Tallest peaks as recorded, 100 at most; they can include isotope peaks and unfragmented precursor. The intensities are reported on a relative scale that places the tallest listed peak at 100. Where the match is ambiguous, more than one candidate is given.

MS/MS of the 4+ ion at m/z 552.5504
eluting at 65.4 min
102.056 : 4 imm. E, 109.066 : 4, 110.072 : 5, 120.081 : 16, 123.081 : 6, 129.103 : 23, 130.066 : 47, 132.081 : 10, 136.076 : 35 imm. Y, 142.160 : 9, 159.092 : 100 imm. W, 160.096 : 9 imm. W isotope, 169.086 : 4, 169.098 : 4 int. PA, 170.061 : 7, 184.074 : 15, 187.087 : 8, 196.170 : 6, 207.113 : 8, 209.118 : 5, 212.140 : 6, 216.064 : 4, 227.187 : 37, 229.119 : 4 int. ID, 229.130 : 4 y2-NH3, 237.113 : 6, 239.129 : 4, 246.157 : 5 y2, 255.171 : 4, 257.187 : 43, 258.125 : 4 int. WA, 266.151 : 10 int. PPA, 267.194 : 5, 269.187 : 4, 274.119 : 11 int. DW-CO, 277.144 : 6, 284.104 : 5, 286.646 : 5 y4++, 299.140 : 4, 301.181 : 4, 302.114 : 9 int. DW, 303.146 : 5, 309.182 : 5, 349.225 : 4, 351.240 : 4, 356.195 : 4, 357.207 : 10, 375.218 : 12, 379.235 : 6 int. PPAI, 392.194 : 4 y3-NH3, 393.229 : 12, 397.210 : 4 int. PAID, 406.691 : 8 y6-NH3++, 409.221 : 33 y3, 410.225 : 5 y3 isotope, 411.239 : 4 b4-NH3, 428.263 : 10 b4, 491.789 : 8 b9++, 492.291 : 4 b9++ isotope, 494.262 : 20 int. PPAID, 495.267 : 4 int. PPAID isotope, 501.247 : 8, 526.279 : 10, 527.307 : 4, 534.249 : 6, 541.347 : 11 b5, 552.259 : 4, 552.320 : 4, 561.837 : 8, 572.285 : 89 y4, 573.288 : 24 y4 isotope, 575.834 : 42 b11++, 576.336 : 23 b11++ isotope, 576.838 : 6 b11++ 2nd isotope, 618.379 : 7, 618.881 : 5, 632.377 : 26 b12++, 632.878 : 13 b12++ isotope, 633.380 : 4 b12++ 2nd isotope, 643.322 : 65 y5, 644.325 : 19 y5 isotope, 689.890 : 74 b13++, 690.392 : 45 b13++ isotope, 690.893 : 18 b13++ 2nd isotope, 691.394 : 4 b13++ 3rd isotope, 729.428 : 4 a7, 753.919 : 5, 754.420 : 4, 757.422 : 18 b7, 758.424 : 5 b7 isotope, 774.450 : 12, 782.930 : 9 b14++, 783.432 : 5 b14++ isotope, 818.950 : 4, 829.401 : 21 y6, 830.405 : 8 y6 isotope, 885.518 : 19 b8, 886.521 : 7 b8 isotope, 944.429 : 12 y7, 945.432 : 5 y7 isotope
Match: RLASLSEKPPAIDWAYYRA
Assignment confidence: 99%
Not ruled out: -
Formula: C102H155N27O28
Calculated monoisotopic mass: 2206.1535 Da
Mass error: +8.6 ppm
Explained intensity: 67%
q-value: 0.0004
Neutral mass: 2206.172 Da

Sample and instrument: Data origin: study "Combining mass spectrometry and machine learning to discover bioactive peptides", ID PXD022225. Organism of origin: Mus musculus. Protease treatment was omitted before the peptides were measured. The fragmentation method was HCD.